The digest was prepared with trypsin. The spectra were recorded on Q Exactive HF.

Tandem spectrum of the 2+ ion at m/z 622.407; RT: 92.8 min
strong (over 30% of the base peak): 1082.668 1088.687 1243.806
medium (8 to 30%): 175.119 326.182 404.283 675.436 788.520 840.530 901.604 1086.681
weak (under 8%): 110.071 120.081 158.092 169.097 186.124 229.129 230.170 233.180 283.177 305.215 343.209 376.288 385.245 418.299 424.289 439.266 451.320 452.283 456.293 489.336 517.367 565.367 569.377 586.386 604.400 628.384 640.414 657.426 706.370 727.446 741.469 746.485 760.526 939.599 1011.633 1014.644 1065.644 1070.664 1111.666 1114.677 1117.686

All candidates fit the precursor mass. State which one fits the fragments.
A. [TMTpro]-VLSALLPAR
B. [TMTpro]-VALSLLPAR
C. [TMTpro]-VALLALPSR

Result: A, [TMTpro]-VLSALLPAR. Count of matched b and y ions: 13 for A, 10 for B and 4 for C.

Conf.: 0.99
Marked peaks:
y1-NH3+: 158.092
y1+: 175.119
y2-NH3+: 229.129
tag ion: 305.215
y3-NH3+: 326.182
y3+: 343.209
a1+: 376.288
LSAL internal: 385.245
b1+: 404.283
y4-NH3+: 439.266
y4+: 456.293
b2+: 517.367
y5+: 569.377
b3-H2O+: 586.386
b3+: 604.400
y6+: 640.414
b4-H2O+: 657.426
b4+: 675.436
y7+: 727.446
a5+: 760.526
b5+: 788.520
y8+: 840.530
b6+: 901.604
precursor+: 1243.806